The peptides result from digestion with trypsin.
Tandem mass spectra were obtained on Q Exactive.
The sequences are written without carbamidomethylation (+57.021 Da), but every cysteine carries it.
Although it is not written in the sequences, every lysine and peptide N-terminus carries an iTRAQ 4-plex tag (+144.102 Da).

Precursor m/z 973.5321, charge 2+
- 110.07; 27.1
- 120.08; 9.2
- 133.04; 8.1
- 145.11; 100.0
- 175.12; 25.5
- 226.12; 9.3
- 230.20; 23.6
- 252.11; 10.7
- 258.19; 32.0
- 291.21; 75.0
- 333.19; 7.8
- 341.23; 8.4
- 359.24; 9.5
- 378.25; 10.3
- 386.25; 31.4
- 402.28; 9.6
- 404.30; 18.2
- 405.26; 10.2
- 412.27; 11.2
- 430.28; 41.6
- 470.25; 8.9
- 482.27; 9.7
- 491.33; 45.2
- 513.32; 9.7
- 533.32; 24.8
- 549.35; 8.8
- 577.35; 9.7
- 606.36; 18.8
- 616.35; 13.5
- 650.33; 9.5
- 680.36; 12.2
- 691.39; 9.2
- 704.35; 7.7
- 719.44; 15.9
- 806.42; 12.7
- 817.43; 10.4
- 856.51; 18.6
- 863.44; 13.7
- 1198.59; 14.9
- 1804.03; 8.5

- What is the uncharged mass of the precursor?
  It comes to 1945.050 Da, via (m/z − 1.00728) × 2.

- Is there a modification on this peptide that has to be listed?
  None to report.

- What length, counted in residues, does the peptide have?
  Residues: 15.

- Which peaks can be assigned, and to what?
  y1 (291.21) | y2 (404.30) | y3 (491.33) | y4 (606.36) | y5 (719.44) | y6 (856.51) | b1 (258.19) | b2 (359.24) | b3 (430.28) | b4 (577.35) | b5 (691.39) | b6 (806.42) | b7 (863.44) | b2-H2O (341.23) | b3-H2O (412.27) | a1 (230.20) | a3 (402.28) | a4 (549.35) | internal-NH (252.11) | immonium H (110.07) | immonium F (120.08) | intact tag (145.11)

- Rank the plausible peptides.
  ITAFNDGLNHLDSLK [0.99]